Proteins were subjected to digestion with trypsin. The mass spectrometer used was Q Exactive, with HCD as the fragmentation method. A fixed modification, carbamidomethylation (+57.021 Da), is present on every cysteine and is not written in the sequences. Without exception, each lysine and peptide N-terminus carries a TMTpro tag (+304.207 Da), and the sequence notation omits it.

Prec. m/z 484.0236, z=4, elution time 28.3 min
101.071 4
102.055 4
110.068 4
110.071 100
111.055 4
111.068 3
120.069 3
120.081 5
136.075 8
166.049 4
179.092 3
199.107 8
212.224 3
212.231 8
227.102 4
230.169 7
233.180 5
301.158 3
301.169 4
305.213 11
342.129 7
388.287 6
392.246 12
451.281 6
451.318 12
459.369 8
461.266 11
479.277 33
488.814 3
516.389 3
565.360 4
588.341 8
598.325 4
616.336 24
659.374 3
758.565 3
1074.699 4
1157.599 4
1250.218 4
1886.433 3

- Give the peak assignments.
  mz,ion
102.055,E immonium
110.071,H immonium
199.107,PE-CO internal
227.102,PE internal
305.213,intact tag
342.129,PED internal
392.246,b1
451.281,a2
451.318,y1
461.266,b2-H2O
479.277,b2
488.814,y6 2+
565.360,y2
588.341,a3
598.325,b3-H2O
616.336,b3
659.374,y9 2+

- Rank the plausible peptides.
  SSHPEDLRAANK
Confidence: 99%

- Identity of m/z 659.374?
  The ion y9 2+ gives the peak at m/z 659.374; it corresponds to the last 9 residues (PEDLRAANK), charge 2+.

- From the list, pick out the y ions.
  y1, y2, y6 and y9.

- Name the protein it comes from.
  ADP-ribosylation factor-binding protein GGA1 (GGA1, Q9UJY5), residues 184 to 195.